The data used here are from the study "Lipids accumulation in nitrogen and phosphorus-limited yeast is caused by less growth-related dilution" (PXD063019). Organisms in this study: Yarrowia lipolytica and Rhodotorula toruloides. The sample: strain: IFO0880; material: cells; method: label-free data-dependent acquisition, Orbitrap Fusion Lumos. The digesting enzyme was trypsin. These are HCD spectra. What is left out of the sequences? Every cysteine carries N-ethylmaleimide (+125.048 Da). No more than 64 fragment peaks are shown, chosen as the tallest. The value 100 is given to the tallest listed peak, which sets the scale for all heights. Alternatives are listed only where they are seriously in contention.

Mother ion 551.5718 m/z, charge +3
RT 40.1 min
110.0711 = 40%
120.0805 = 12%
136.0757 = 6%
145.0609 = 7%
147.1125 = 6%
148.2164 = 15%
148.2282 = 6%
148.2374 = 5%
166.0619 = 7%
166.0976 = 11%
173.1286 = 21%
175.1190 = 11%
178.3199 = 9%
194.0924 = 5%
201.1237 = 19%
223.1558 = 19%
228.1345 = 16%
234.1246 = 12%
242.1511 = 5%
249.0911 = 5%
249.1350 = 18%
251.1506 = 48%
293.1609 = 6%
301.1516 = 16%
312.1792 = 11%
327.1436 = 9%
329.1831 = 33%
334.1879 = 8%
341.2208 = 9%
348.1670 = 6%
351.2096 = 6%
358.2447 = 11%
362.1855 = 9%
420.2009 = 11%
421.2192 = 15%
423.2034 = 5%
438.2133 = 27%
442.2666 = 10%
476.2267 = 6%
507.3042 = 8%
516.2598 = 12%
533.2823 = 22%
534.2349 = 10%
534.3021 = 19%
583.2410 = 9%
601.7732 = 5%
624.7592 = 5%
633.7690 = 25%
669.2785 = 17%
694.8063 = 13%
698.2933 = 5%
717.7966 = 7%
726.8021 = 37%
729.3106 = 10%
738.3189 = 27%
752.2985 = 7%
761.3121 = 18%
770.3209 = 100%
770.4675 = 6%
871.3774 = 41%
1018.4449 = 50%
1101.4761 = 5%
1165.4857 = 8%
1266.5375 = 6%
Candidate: ISGETM(ox)FTTCEHR (prob. 0.99)
PTMs: oxidation on M6 | Intensity explained: 49% | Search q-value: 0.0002 | Observed mass: 1651.694 Da
Ions assigned: 110.07 is imm H; 120.08 is imm F; 145.06 is int. SG; 173.13 is a2; 175.12 is y1; 201.12 is b2; 249.09 is int. TM(ox); 312.18 is y2; 583.24 is y8++; 601.77 is y9-CH4SO++; 624.76 is y9-H2O++; 633.77 is y9++; 669.28 is y4; 694.81 is y11-CH4SO++; 698.29 is y10++; 717.80 is y11-H2O++; 726.80 is y11++; 761.31 is y12-H2O++; 770.32 is y5; 871.38 is y6; 1018.44 is y7; 1101.48 is y8-CH4SO; 1165.49 is y8; 1266.54 is y9